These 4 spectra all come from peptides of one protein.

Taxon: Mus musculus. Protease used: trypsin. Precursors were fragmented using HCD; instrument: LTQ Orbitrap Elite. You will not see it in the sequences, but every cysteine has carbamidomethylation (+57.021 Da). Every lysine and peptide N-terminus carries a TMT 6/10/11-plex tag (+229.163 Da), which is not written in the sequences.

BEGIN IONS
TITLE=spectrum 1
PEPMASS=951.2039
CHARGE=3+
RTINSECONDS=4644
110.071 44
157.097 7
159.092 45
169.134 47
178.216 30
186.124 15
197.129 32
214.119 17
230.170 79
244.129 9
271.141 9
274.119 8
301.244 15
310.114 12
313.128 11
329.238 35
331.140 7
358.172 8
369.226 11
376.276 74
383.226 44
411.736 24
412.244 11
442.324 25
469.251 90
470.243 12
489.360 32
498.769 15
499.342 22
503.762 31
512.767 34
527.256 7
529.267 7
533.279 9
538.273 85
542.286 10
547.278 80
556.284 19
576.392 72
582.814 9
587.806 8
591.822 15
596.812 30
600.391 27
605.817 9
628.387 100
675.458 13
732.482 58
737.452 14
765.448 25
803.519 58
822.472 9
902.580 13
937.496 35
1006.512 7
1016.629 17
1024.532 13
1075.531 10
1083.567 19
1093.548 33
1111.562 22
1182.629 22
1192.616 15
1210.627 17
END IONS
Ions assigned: y1 at 376.276, y2 at 489.360, y3 at 576.392, y4 at 675.458, y5 at 732.482, y6 at 803.519, y7 at 902.580, y8 at 1016.629, b1 at 329.238, b2 at 442.324, b3 at 499.342, b4 at 628.387, b5 at 765.448, b5^2 at 383.226, b6 at 822.472, b6^2 at 411.736, b7 at 937.496, b7^2 at 469.251, b8 at 1024.532, b8^2 at 512.767, b9 at 1111.562, b9^2 at 556.284, b10 at 1210.627, b10^2 at 605.817, b8-H2O at 1006.512, b8-H2O^2 at 503.762, b9-H2O at 1093.548, b9-H2O^2 at 547.278, b10-H2O at 1192.616, b10-H2O^2 at 596.812, a1 at 301.244, a4 at 600.391, a5 at 737.452, a9 at 1083.567, a10 at 1182.629, internal GV at 157.097, internal VP-CO at 169.134, internal VN-CO at 186.124, internal VP at 197.129, internal VN at 214.119, internal SGV at 244.129, internal GVN at 271.141, internal WS at 274.119, internal HGD at 310.114, internal WSG-H2O at 313.128, internal WSG at 331.140, internal SGVN at 358.172, internal PVWS at 470.243, imm. H at 110.071, imm. W at 159.092, whole tag at 230.170
Call: VLGEHGDSSVPVWSGVNVAGVSLK
Certainty: high
Competing matches: none

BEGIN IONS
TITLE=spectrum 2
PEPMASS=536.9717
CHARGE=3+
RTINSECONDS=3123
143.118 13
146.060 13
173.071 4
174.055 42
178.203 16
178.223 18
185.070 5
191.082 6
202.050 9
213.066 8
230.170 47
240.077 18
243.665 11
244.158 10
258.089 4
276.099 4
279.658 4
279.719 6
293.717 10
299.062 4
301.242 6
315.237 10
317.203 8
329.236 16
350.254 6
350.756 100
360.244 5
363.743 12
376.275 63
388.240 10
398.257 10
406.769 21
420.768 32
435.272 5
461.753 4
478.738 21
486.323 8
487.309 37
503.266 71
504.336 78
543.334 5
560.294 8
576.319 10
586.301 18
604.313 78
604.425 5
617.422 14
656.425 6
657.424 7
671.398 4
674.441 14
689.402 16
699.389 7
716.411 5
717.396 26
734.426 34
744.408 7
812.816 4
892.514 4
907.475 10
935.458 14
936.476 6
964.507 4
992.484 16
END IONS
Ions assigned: y1 at 376.275, y2 at 504.336, y3 at 617.422, y4 at 674.441, y5 at 892.514, b1 at 317.203, b2 at 388.240, b3 at 503.266, b4 at 604.313, b5 at 717.396, b6 at 935.458, b7 at 992.484, y2-H2O at 486.323, y2-NH3 at 487.309, y2-NH3^2 at 244.158, y4-H2O at 656.425, b4-H2O at 586.301, b5-H2O at 699.389, a2 at 360.244, a4 at 576.319, a5 at 689.402, a6 at 907.475, internal W[+31.9898]G at 276.099, whole tag at 230.170
Call: SADTLW[+31.9898]GIQK
Certainty: high
Competing matches: none

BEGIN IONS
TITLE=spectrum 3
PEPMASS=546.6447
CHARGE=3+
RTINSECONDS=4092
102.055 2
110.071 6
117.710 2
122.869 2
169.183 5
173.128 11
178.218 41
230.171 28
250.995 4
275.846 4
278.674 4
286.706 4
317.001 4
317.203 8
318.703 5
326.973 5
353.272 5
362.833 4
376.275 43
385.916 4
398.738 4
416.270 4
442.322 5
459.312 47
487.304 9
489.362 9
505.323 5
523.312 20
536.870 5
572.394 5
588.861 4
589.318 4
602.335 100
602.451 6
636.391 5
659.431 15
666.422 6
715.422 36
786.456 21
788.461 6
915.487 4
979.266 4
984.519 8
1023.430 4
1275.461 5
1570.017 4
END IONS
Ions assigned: y1 at 376.275, y2 at 523.312, y3 at 636.391, y3^2 at 318.703, b1 at 317.203, b2 at 416.270, b3 at 487.304, b4 at 602.335, b5 at 715.422, b6 at 786.456, b7 at 915.487, y3-CH4SO at 572.394, y4-CH4SO at 659.431, b8-H2O at 984.519, a3 at 459.312, imm. E at 102.055, whole tag at 230.171
Call: SVADLAESIM[+15.9949]K
Certainty: very high
Competing matches: none

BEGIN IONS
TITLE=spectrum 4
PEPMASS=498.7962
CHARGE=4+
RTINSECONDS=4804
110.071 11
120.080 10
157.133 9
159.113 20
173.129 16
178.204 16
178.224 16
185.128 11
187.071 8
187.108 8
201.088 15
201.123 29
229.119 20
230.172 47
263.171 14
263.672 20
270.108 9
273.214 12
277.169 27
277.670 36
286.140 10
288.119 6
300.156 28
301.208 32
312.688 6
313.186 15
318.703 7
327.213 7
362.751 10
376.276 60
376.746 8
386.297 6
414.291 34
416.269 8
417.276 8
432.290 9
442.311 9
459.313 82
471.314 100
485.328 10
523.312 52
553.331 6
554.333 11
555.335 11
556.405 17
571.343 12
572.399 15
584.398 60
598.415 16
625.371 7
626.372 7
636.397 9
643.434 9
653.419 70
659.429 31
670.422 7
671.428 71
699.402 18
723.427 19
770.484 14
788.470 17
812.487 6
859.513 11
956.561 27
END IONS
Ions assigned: y1 at 376.276, y2 at 523.312, y3 at 636.397, y3^2 at 318.703, y4 at 723.427, b1 at 301.208, b2 at 414.291, b3 at 471.314, b4 at 584.398, b5 at 671.428, b8 at 956.561, y2-CH4SO at 459.313, y3-CH4SO at 572.399, y4-CH4SO at 659.429, y5-CH4SO at 788.470, y6-CH4SO at 859.513, b5-H2O at 653.419, a1 at 273.214, a2 at 386.297, a4 at 556.405, a5 at 643.434, internal LA-CO at 157.133, internal SV-CO at 159.113, internal LS-CO at 173.129, internal LA at 185.128, internal AD at 187.071, internal SV at 187.108, internal AE at 201.088, internal LS at 201.123, internal DL at 229.119, internal AES-H2O at 270.108, internal VAD at 286.140, internal AES at 288.119, internal ADL at 300.156, whole tag at 230.172
Call: AIGLSVADLAESIM[+15.9949]K
Certainty: high
Competing matches: none

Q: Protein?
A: L-lactate dehydrogenase A chain (Ldha, P06151).

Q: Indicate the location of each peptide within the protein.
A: VLGEHGDSSVPVWSGVNVAGVSLK (189-212), AIGLSVADLAESIMK (251-265), SVADLAESIMK (255-265), SADTLWGIQK (319-328).

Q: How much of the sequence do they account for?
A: Covered: 49 of 332 residues = 15%.